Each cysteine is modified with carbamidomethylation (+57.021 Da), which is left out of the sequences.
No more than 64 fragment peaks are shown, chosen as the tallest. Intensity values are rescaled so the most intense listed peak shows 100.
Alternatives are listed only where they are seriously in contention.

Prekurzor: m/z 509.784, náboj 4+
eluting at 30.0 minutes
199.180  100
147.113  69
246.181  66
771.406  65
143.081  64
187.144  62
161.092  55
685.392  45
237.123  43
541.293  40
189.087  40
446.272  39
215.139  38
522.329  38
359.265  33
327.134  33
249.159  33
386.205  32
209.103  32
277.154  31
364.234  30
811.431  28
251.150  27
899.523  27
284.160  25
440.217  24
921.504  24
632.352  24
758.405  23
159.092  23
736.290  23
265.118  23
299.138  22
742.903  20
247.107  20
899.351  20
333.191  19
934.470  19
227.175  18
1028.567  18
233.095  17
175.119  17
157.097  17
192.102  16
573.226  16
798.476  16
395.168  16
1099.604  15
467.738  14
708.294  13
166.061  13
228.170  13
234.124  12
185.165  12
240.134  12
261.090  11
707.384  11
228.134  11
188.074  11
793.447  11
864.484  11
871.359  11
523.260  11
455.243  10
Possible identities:
1) STLIHAGEKAETLYYIVK, firm, 99%
Chemical formula: C94H150N22O28; Backbone bonds with an ion: 13 of 17; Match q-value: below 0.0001; Protein: Cyclic AMP receptor protein (crp, B6EML7); Location: 28-45; Organism: Aliivibrio salmonicida; Measured neutral mass: 2035.107 Da; Order taken from the database: S1-T2, G7-K9
Labelled peaks: 147.113: y1 | 246.181: y2 | 359.265: y3 | 522.329: y4 | 685.392: y5 | 798.476: y6 | 899.523: y7 | 1028.567: y8 | 1099.604: y9 | 707.384: y12^2+ | 742.903: y13^2+ | 811.431: y14^2+ | 541.293: y14^3+ | 189.087: b2 | 228.170: y2-H2O | 284.160: b3-H2O | 161.092: a2 | 364.234: int LIH | 386.205: int AGEK | 395.168: int HAGE | 440.217: int LYY

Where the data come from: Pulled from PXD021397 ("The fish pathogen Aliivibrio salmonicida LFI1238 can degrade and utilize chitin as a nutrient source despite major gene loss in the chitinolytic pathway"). The sample was obtained from Aliivibrio salmonicida LFI1238. Sample conditions: strain: LFI1238; medium: minimal medium with 1% beta-chitin as sole carbon source; time: mid-exponential phase. Protein digestion was performed with trypsin. MS2 spectra: HCD, acquired on Q Exactive.